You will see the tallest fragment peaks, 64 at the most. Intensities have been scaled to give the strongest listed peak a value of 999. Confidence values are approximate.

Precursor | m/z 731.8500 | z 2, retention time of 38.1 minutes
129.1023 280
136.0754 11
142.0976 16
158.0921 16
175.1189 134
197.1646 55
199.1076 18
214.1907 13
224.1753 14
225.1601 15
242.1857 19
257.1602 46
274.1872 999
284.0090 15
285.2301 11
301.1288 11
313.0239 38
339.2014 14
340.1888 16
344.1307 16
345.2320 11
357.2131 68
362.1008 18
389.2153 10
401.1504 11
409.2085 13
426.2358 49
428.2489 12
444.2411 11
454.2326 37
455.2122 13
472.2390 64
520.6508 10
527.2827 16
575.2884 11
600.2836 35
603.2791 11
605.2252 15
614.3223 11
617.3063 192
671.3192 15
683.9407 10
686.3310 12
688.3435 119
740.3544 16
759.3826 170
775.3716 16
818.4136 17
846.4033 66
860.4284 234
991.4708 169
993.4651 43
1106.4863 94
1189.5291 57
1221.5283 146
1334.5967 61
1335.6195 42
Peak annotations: 158.0921 = y(1)-NH3 | 175.1189 = y(1) | 214.1907 = a(2) | 224.1753 = b(2)-H2O | 225.1601 = b(2)-NH3 | 242.1857 = b(2) | 257.1602 = y(2)-NH3 | 274.1872 = y(2) | 339.2014 = b(3)-H2O | 340.1888 = b(3)-NH3 | 357.2131 = b(3) | 362.1008 = int. DDM | 389.2153 = y(3) | 454.2326 = b(4)-H2O | 455.2122 = b(4)-NH3 | 472.2390 = b(4) | 575.2884 = a(5) | 600.2836 = y(5)-NH3 | 603.2791 = b(5) | 617.3063 = y(5) | 671.3192 = y(6)-NH3 | 688.3435 = y(6) | 759.3826 = y(7) | 775.3716 = b(7) | 846.4033 = b(8) | 860.4284 = y(8) | 991.4708 = y(9) | 1106.4863 = y(10) | 1189.5291 = b(11) | 1221.5283 = y(11) | 1334.5967 = y(12)
First choice: KIDDMTAAPMDVR (90%)
Modified residues: none | Formula: C60H103N17O21S2 | Calculated mass: 1461.6956 Da | Stretches of unproven order: P9-M10

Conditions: The sample analysed here came from Homo sapiens. Peptides were fragmented with HCD.